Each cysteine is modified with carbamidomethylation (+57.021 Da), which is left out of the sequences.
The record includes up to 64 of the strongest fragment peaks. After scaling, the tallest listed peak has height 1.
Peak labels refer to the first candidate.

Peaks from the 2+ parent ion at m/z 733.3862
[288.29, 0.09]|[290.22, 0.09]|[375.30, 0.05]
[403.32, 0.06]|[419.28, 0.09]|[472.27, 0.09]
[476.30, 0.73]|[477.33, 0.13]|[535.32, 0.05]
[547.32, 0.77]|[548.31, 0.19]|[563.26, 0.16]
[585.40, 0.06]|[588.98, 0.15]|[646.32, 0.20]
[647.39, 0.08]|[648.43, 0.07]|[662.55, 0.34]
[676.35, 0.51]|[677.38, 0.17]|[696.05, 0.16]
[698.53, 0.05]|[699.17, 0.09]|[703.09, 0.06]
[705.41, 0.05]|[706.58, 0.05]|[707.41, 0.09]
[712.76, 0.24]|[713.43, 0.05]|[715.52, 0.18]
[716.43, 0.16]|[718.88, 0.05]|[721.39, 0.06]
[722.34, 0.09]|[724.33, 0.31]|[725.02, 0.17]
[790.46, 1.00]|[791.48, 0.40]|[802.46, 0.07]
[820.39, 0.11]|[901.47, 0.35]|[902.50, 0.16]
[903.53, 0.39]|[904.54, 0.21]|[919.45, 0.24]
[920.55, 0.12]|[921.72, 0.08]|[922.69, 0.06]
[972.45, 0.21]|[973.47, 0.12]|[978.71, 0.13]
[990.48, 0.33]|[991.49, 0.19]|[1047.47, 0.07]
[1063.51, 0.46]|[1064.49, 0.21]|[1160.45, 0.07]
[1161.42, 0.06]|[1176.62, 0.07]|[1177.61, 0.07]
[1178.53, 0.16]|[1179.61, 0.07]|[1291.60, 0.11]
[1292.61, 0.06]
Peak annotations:
| m/z | ion |
|---|---|
| 790.46 | y8 |
| 547.32 | y5 |
| 476.30 | y4 |
| 676.35 | b6 |
| 1063.51 | y10 |
| 791.48 | y8 isotope |
| 903.53 | y9 |
| 901.47 | b9-H2O |
| 662.55 | y12 2+ |
| 990.48 | b10 |
| 724.33 | prec-H2O 2+ |
| 919.45 | b9 |
| 1064.49 | y10 isotope |
| 972.45 | b10-H2O |
| 904.54 | y9 isotope |
| 646.32 | y6 |
| 548.31 | y5 isotope |
| 991.49 | b10 isotope |
| 677.38 | b6 isotope |
| 563.26 | b5 |
| 1178.53 | b12 |
| 902.50 | b9-H2O isotope |
| 588.98 | y11 2+ |
| 477.33 | y4 isotope |
| 973.47 | b10-H2O isotope |
| 920.55 | b9 isotope |
| 1291.60 | b13 |
| 820.39 | b8 |
| 290.22 | b3 |
| 288.29 | y2 |
| 419.28 | y3 |
| 647.39 | y6 isotope |
| 1160.45 | b12-H2O |
| 802.46 | b8-H2O |
| 1047.47 | b11 |
| 1176.62 | y11 |
| 1179.61 | b12 isotope |
| 403.32 | b4 |
| 1292.61 | b13 isotope |
| 1161.42 | b12-H2O isotope |
| 705.41 | a7 |
| 375.30 | a4 |
| 535.32 | a5 |
Proposed peptide: AAFLCLGSVAGMLR
Confidence in the match: very strong, 99%
Mods: only the fixed ones | Molecular formula: C64H108N18O17S2 | Monoisotopic mass: 1464.7581 Da | Intensity explained: 82% | Backbone bonds with an ion: 11 of 13 | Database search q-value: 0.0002 | Order not shown by the fragments: G7-S8

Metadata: organism=Magallana gigas. Experimental condition: material: gill mitochondria; extract: phosphoprotein-enriched mitochondrial proteins. The sample was digested using trypsin. Expect fragment mass errors of up to 0.5 m/z.